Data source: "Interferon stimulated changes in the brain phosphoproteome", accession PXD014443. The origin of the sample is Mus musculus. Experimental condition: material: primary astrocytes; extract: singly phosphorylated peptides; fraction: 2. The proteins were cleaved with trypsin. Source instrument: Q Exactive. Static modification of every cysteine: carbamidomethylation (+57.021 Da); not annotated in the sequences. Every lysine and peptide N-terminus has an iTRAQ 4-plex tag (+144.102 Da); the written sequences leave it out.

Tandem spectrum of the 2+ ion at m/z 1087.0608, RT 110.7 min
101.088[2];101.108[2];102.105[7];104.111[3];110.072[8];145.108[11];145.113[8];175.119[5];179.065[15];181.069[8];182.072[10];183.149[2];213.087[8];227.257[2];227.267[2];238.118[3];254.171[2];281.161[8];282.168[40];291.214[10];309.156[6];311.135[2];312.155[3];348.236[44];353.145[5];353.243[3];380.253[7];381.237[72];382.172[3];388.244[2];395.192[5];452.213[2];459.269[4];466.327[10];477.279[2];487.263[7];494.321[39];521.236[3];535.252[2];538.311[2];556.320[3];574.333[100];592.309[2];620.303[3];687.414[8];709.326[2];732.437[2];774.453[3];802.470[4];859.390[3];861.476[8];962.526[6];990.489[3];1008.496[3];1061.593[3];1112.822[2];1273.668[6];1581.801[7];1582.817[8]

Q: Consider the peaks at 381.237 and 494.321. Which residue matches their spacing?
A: The step is 113.084; leucine or isoleucine (L/I) has residue mass 113.084 and matches it.

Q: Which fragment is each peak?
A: [(291.214, "y1"), (348.236, "y2"), (477.279, "y3"), (574.333, "y4"), (687.414, "y5"), (774.453, "y6"), (861.476, "y7"), (962.526, "y8"), (1061.593, "y9"), (1273.668, "y11"), (282.168, "b1"), (381.237, "b2"), (494.321, "b3"), (459.269, "y3-H2O"), (556.320, "y4-H2O"), (802.470, "b7-H3PO4"), (254.171, "a1"), (353.243, "a2"), (466.327, "a3"), (213.087, "int(PD)"), (312.155, "int(PDV)"), (110.072, "immonium H"), (145.108, "intact tag")]

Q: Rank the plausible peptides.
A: {"HVLPAS(+79.97)APDVTSSLPEGK": "99%"}

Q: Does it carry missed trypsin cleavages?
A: The peptide contains none.

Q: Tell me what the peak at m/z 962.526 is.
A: At m/z 962.526 the ion is y8, which denotes the last 8 residues (TSSLPEGK), charge 1+.